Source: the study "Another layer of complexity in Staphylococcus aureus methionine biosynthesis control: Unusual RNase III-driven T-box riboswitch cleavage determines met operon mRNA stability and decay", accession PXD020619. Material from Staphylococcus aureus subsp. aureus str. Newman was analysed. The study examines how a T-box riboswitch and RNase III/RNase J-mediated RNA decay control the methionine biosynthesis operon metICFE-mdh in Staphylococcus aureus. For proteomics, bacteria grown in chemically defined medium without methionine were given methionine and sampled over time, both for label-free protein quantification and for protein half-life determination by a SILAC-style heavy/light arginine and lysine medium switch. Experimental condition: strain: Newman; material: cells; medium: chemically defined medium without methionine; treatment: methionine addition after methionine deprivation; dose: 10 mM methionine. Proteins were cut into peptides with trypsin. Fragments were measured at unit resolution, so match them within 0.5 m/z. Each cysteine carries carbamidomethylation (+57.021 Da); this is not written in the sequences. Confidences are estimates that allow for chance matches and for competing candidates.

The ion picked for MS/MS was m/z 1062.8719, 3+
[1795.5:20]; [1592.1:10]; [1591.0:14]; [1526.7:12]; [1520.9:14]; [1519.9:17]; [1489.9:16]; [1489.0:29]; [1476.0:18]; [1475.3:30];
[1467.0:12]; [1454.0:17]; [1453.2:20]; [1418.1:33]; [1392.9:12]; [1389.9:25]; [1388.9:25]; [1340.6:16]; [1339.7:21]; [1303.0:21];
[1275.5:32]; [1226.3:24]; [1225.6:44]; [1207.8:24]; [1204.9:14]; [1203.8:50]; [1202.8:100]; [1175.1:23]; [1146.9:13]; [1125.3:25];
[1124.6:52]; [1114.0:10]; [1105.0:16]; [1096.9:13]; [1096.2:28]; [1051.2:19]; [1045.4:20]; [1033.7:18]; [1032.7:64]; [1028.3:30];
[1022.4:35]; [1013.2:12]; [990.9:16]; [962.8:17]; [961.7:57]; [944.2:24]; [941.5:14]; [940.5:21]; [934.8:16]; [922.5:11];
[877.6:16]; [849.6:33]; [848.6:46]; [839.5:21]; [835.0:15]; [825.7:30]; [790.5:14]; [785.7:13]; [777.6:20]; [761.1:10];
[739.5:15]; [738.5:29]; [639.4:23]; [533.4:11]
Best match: HTDGVEVTTGPLGQGFAMSVGLALAEDHLAGK[Label:13C(6)15N(2)] [almost certain]
Molecular formula: C132[13C]6H220N36[15N]2O46S | Theoretical neutral mass: 3185.5907 Da | Mass error: +1.0 ppm | Backbone bonds with an ion: 15 of 31 | Source protein: Transketolase (tkt, P66962) | Protein positions: 106-137
Peak labels: 533.4 -> y5 | 777.6 -> y7 | 848.6 -> y8 | 961.7 -> y9 | 1032.7 -> y10 | 1202.8 -> y12 | 1519.9 -> y15 | 1591.0 -> y16 | 990.9 -> y20++ | 1124.6 -> y23++ | 1175.1 -> y24++ | 1225.6 -> y25++ | 639.4 -> b6 | 738.5 -> b7 | 839.5 -> b8 | 940.5 -> b9 | 1207.8 -> b12 | 1392.9 -> b14 | 1114.0 -> b23++ | 1453.2 -> b29++ | 922.5 -> b9-H2O | 825.7 -> b17-H2O++ | 934.8 -> b19-H2O++ | 1388.9 -> y14 or y28++ | 739.5 -> b7 isotope | 849.6 -> y8 isotope | 941.5 -> b9 isotope | 962.8 -> y9 isotope | 1033.7 -> y10 isotope | 1203.8 -> y12 isotope | 1520.9 -> y15 isotope | 1592.1 -> y16 isotope